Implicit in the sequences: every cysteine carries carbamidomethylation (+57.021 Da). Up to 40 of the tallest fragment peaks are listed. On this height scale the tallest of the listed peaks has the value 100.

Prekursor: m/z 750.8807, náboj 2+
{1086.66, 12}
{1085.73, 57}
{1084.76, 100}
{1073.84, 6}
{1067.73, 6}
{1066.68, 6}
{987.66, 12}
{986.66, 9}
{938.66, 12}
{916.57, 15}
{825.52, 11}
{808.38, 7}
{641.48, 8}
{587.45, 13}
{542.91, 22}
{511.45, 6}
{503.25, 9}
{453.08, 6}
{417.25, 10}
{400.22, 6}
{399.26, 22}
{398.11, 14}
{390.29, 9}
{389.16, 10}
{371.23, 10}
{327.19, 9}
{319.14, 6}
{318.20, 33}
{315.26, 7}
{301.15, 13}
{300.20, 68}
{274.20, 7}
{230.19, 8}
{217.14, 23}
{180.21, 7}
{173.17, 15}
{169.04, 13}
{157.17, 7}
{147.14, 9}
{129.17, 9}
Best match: TDTVPADNIENAIK - fairly high
Formula: C63H105N17O25 | Mass error: +0.1 ppm | Backbone bonds with an ion: 6 of 13 | Protein: Probable transcriptional regulatory protein DR_2548 (DR_2548, Q9RRE4) | Location: 59-72 | Taxon: Deinococcus radiodurans | Observed mass: 1499.747 Da | Order not fixed by the main ion series: T1-D2, D7-I13
Interpreted peaks: 1084.76: y10, 300.20: b3-H2O, 1085.73: y10 iso1, 318.20: b3, 217.14: b2, 399.26: b4-H2O, 542.91: y10++, 916.57: y8, 987.66: y9, 417.25: b4, 129.17: y1-H2O, 147.14: y1, 1066.68: y10-H2O

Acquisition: Proteins were proteolysed with trypsin. The data were collected using HCD fragmentation. Fragments were measured at unit resolution, so match them within 0.5 m/z.